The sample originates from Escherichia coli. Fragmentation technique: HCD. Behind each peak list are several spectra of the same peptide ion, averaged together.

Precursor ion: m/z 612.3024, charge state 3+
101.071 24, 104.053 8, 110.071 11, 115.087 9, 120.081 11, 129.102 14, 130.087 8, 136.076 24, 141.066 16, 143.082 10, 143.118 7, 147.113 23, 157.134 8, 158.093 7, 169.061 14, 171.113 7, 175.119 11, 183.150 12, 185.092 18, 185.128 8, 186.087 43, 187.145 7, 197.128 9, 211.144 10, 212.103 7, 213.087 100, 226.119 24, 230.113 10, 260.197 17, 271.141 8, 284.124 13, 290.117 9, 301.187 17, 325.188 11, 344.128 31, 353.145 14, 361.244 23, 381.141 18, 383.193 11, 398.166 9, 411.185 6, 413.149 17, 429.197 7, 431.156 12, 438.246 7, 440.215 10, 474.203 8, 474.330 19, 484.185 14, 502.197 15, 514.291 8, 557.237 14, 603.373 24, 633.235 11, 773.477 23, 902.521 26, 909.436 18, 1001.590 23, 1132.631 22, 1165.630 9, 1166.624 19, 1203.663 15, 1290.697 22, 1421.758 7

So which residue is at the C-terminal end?
That is lysine (K).

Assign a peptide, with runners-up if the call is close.
ANPDM[+15.9949]SAMVEGIELTLK
Chance of being right: 85%
Close rivals: ANPDMSAM[+15.9949]VEGIELTLK (prob. 15%)

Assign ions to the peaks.
b(2) 186.087
y(8) 902.521
y(5) 603.373
y(3) 361.244
y(9) 1001.590
y(1) 147.113
y(7) 773.477
y(12) 1290.697
y(10) 1132.631
y(4) 474.330
b(4)-NH3 381.141
y(2) 260.197
y(11) 1203.663
y(1)-H2O 129.102
b(2)-NH3 169.061
int(SAM) 290.117
b(4) 398.166
imm. M 104.053
y(1)-NH3 130.087
a(2) 158.093
int(EGIE) 429.197